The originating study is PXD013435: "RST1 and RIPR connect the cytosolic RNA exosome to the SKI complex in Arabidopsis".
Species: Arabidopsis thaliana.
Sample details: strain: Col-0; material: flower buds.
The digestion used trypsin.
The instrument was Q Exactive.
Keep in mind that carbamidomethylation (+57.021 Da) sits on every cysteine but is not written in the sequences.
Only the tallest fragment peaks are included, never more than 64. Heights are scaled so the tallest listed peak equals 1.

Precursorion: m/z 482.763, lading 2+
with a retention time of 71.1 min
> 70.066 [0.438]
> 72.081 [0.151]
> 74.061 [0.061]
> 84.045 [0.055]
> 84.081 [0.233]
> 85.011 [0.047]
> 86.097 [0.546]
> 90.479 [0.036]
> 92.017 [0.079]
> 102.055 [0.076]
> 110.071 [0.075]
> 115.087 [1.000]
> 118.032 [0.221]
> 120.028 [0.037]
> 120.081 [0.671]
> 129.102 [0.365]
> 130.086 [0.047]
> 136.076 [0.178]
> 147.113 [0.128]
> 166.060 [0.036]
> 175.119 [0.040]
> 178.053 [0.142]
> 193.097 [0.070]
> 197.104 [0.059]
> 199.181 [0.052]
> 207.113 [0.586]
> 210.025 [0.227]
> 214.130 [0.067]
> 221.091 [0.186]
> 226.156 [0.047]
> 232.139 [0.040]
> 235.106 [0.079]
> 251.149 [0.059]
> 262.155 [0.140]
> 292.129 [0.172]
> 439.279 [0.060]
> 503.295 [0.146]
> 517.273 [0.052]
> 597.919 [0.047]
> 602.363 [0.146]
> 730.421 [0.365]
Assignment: SFGAVSQLR
Conf.: firm
Alternative assignments: none found
Chemical formula: C42H69N13O13
Calculated mass: 963.5138 Da
Matched intensity: 41%
Cleavages seen: 5 of 8
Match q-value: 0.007
Neutral mass: 963.511 Da
Order taken from the database: S1-F2, S6-L8
Assignments: y1+ at 175.12; y4+ at 503.30; y5+ at 602.36; y7+ at 730.42; b2+ at 235.11; b3+ at 292.13; a2+ at 207.11; imm. V at 72.08; imm. Q-NH3 at 84.05; imm. L/I at 86.10; imm. F at 120.08